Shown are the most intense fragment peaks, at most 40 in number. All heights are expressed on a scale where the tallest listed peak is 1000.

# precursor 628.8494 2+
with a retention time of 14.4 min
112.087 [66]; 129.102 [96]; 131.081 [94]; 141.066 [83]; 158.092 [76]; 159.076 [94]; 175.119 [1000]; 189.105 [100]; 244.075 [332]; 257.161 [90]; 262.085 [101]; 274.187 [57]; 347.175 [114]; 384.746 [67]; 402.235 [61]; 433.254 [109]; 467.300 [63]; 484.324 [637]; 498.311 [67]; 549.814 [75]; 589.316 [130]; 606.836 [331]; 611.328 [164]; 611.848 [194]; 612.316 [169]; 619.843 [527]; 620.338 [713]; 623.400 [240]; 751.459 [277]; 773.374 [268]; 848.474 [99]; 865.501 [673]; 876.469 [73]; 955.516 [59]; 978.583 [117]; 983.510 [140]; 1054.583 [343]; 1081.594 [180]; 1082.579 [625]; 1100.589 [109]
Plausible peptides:
* GTCINQRPIVR	99%
Theoretical neutral mass: 1255.6819 Da
Matched intensity: 81%
Cleavages seen: 6 of 10
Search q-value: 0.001
Protein: DNA-directed RNA polymerase subunit beta (rpoB, B2UQY2)
Protein positions: 710-720
Protein's organism: Akkermansia muciniphila
Neutral mass: 1255.684 Da
Peptide ends: one end was not made by the enzyme
Residues the ladder does not order: G1-T2, I4-N5, Q6-R7, P8-I9
Labelled peaks:
112.087 [66] <imm(R-NH3)>; 129.102 [96] <unassigned>; 131.081 [94] <a2>; 141.066 [83] <b2-H2O>; 158.092 [76] <y1-NH3>; 159.076 [94] <b2>; 175.119 [1000] <y1>; 189.105 [100] <unassigned>; 244.075 [332] <b3-H2O>; 257.161 [90] <y2-NH3>; 262.085 [101] <b3>; 274.187 [57] <y2>; 347.175 [114] <unassigned>; 384.746 [67] <y6(2+)>; 402.235 [61] <unassigned>; 433.254 [109] <y7-NH3(2+)>; 467.300 [63] <y4-NH3>; 484.324 [637] <y4>; 498.311 [67] <y8(2+)>; 549.814 [75] <y9(2+)>; 589.316 [130] <unassigned>; 606.836 [331] <unassigned>; 611.328 [164] <unassigned>; 611.848 [194] <unassigned>; 612.316 [169] <unassigned>; 619.843 [527] <prec-H2O(2+)>; 620.338 [713] <prec-NH3(2+)>; 623.400 [240] <y5-NH3>; 751.459 [277] <y6-NH3>; 773.374 [268] <b7>; 848.474 [99] <unassigned>; 865.501 [673] <y7-NH3>; 876.469 [73] <unassigned>; 955.516 [59] <a9>; 978.583 [117] <y8-NH3>; 983.510 [140] <b9>; 1054.583 [343] <a10>; 1081.594 [180] <y9-NH3>; 1082.579 [625] <b10>; 1100.589 [109] <unassigned>

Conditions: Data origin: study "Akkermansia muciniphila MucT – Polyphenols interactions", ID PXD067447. Source organism: Akkermansia muciniphila ATCC BAA-835. Recorded for this sample: strain: MucT (ATCC BAA-835); material: cells; medium: basal medium; treatment: vehicle control; time: 21 h. Protein digestion was performed with trypsin. Instrument = Orbitrap Exploris 480; fragmentation = HCD.